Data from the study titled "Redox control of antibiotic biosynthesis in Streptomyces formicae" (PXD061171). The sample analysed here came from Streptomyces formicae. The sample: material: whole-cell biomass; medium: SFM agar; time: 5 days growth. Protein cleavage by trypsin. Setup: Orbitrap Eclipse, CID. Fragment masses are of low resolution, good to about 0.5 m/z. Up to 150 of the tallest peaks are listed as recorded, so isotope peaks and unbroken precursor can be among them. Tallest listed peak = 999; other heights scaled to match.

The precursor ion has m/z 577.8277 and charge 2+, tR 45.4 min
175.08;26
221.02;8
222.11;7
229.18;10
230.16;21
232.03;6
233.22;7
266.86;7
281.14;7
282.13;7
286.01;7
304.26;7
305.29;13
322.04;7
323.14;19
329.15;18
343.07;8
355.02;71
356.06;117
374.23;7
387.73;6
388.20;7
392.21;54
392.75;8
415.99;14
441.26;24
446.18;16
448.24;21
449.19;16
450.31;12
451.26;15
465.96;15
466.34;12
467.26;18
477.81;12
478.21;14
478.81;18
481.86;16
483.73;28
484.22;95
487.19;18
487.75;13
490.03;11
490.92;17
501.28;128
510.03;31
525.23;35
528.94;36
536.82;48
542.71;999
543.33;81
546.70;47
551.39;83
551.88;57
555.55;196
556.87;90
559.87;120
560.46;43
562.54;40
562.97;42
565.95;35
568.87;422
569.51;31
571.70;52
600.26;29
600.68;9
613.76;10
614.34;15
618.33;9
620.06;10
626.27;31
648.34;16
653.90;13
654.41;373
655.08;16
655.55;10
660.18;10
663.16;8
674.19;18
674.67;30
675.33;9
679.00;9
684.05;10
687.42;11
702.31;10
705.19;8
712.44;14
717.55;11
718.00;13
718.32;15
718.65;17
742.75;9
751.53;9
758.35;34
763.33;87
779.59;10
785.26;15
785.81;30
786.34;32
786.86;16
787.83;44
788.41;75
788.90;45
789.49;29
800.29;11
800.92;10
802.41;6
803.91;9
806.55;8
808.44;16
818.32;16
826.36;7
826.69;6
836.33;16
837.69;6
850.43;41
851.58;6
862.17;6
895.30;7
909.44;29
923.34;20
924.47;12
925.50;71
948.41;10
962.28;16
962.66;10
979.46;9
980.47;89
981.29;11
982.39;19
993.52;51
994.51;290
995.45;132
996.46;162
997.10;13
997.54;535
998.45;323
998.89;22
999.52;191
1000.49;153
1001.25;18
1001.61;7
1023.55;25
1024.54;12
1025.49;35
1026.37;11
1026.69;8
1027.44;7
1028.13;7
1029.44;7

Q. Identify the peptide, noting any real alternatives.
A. [TMTpro]-SYVPGTAR
Probability: 99%

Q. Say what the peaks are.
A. y1 at 175.08; y5 at 501.28; y6 at 600.26; y7 at 763.33; b1 at 392.21; b2 at 555.55; b3 at 654.41; b6 at 909.44; b7 at 980.47; y5-NH3 at 484.22; a3 at 626.27; prec-H2O^2+ at 568.87; b7 isotope at 981.29

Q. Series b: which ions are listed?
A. b1, b2, b3, b6 and b7.

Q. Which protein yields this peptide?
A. Salicylate hydroxylase (KY5_5906c, A0A291QHG2), residues 358 to 365.

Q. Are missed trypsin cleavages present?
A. Zero.

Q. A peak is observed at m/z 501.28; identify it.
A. m/z 501.28, ion y5, the last 5 residues (PGTAR), charge 1+.